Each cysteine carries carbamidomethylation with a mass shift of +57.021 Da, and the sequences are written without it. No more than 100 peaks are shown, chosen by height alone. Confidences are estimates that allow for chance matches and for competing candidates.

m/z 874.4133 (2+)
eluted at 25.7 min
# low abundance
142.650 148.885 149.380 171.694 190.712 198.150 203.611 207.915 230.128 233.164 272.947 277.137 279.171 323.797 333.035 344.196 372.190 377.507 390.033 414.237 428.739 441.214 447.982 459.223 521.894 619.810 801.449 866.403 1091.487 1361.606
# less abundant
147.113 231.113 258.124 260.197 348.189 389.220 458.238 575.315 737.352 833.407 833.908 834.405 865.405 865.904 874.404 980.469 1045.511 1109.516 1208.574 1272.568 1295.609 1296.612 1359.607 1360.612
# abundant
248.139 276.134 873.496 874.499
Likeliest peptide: QFISYEDKQSM(ox)DLK
Chance of being right: 99%
Other candidates: nothing close
Modified residues: oxidation on M11
Chemical formula: C76H118N18O27S
Precursor mass error: -0.8 ppm
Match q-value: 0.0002
Protein's organism: Flavobacterium johnsoniae
Measured neutral mass: 1746.812 Da
Order not fixed by the main ion series: Q1-F2, D7-K8, Q9-D12
Peak annotations: 147.113 -> y1 +K | 260.197 -> y2 +L | 737.352 -> y6 | 980.469 -> y8 +DK | 1109.516 -> y9 +E | 1272.568 -> y10 +Y | 1359.607 -> y11 +S | 276.134 -> b2 +QF | 389.220 -> b3 +I | 801.449 -> y7-CH4SO | 1045.511 -> y9-CH4SO | 1208.574 -> y10-CH4SO | 1295.609 -> y11-CH4SO | 258.124 -> b2-H2O | 372.190 -> b3-NH3 | 458.238 -> b4-H2O | 459.223 -> b4-NH3 | 248.139 -> a2 | 865.405 -> prec-H2O^2 | 865.904 -> prec-NH3^2 | 348.189 -> internal-FIS | 277.137 -> b2+i | 866.403 -> prec-NH3^2+i | 1296.612 -> y11-CH4SO+i | 1360.612 -> y11+i | 1361.606 -> y11+2i

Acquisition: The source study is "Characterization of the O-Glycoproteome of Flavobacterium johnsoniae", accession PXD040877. Taxon: Flavobacterium johnsoniae UW101. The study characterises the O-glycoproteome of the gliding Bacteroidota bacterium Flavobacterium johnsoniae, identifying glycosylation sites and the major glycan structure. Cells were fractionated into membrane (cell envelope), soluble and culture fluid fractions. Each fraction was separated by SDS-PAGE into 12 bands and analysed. Sample details: strain: UW101; extract: SDS-PAGE gel bands, trypsin digest. Cleaved with trypsin. The mass spectrometer was Orbitrap Fusion Lumos.